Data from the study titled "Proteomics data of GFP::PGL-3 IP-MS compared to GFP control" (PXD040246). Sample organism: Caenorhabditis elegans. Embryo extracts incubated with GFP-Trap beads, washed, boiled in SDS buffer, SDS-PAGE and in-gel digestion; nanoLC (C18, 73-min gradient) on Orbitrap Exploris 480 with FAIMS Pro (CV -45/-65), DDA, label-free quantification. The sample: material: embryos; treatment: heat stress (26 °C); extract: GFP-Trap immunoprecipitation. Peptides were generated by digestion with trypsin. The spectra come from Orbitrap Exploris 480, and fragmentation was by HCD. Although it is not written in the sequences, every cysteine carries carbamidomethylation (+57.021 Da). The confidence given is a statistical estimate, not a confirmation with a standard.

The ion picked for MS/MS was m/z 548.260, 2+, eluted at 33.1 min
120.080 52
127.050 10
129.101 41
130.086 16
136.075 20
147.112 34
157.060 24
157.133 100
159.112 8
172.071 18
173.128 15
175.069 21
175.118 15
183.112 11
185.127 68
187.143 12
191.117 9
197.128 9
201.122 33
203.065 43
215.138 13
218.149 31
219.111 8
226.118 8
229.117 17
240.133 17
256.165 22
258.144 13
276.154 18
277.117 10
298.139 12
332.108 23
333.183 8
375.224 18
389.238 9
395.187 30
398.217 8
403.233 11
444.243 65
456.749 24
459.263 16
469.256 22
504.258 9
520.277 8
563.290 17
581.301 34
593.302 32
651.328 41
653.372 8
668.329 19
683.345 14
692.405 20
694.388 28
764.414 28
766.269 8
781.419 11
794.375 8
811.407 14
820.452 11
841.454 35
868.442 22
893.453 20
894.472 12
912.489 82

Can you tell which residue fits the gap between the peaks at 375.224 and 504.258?
Observed 129.034, residue mass 129.043, matched to glutamate (E).

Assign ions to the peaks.
| m/z | ion |
|---|---|
| 147.112 | y1 |
| 276.154 | y2 |
| 375.224 | y3 |
| 504.258 | y4 |
| 651.328 | y5 |
| 764.414 | y6 |
| 893.453 | y7 |
| 203.065 | b2 |
| 332.108 | b3 |
| 129.101 | y1-H2O |
| 130.086 | y1-NH3 |
| 258.144 | y2-H2O |
| 175.069 | a2 |
| 120.080 | F immonium |

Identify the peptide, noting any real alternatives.
SDEIFEVEK - 90%

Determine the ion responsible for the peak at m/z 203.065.
m/z 203.065, ion b2, the first 2 residues (SD), charge 1+.

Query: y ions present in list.
y1, y2, y3, y4, y5, y6 and y7.